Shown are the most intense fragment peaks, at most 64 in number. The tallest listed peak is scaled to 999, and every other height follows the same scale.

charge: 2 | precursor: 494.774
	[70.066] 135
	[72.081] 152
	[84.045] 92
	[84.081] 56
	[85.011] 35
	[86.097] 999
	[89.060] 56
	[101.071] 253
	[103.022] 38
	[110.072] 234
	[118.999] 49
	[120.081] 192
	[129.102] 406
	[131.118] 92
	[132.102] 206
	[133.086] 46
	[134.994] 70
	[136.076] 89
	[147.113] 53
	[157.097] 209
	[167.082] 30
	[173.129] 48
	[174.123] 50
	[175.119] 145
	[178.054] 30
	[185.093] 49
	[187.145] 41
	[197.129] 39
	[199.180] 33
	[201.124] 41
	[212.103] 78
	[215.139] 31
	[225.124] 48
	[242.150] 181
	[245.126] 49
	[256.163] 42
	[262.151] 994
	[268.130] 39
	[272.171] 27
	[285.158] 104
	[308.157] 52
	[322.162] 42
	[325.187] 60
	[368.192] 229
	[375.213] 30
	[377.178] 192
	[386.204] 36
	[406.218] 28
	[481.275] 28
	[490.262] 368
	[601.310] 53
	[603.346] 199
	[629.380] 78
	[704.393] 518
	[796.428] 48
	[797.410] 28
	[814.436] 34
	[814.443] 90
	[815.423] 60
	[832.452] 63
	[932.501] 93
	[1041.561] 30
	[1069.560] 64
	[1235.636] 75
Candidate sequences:
1. [+43.0058]-LQTIIDSR | 0.90
Elemental formula: C41H73N13O15
Theoretical neutral mass: 987.5349 Da
Share of listed intensity explained: 66%
Protein: Eukaryotic translation initiation factor 3 subunit C (NIP1, P32497)
Order taken from the database: none
Peak annotations:
84.045  imm Q-NH3
86.097  imm L/I
101.071  imm Q
129.102  a1
157.097  b1
175.119  y1
187.145  internal-TI-CO
197.129  internal-TI-H2O
215.139  internal-TI
245.126  y2-NH3
262.151  y2
268.130  b2-NH3
285.158  b2
368.192  b3-H2O
377.178  y3
386.204  b3
481.275  b4-H2O
490.262  y4
603.346  y5
704.393  y6
796.428  b7-H2O
797.410  b7-NH3
814.436  b7
814.443  y7-H2O
815.423  y7-NH3
832.452  y7

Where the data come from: Species listed for the study: Chlamydomonas reinhardtii and Saccharomyces cerevisiae. The protein sample was treated with trypsin for digestion. Spectra from Q Exactive HF. These are deconvoluted peaks, so an ion of higher charge, the precursor included, can appear at its 1+ m/z.